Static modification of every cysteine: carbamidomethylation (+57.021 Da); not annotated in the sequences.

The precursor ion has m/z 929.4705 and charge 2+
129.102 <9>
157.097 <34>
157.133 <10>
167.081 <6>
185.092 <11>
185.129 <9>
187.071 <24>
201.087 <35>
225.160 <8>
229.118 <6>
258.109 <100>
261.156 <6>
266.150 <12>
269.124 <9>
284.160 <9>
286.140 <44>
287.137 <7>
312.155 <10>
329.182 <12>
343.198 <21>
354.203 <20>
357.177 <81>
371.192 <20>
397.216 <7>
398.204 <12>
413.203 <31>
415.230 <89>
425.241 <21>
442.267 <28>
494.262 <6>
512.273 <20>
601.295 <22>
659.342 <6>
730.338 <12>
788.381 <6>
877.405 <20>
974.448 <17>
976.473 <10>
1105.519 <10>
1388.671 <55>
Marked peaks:
ion	m/z
a2	129.102
b2	157.097
internal-AI-CO	157.133
internal-PS-H2O	167.081
internal-PS	185.092
internal-AI	185.129
internal-GE	187.071
internal-EA	201.087
internal-VE	229.118
internal-GEA	258.109
y2	261.156
internal-PSV-H2O	266.150
internal-PGN	269.124
internal-PSV	284.160
b3	286.140
a4	329.182
b4	357.177
internal-GEAI	371.192
y4-NH3	398.204
internal-PSVE	413.203
y4	415.230
internal-PSVEV	512.273
y6	601.295
internal-PSVEVF	659.342
y7	730.338
y8	877.405
y9	976.473
y10	1105.519
y13	1388.671
Peptide candidates:
1) VGEAIPSVEVFEGEPGNK (confidence 99%)
Molecular formula: C82H128N20O29; Monoisotopic mass: 1856.9156 Da; Error: +5.8 ppm; Explained intensity: 83%; Cleavages seen: 11 of 17; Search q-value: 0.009; Protein match: Peroxiredoxin-5 (A0ABI7YRC6); Residues: 4-21; Cleavage: one end was not made by the enzyme

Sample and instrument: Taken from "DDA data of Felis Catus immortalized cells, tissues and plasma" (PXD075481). Sample from Felis catus. Conditions of this sample: material: brain tissue; health: healthy. Proteins were cut into peptides with trypsin. Instrument: Q Exactive HF, HCD.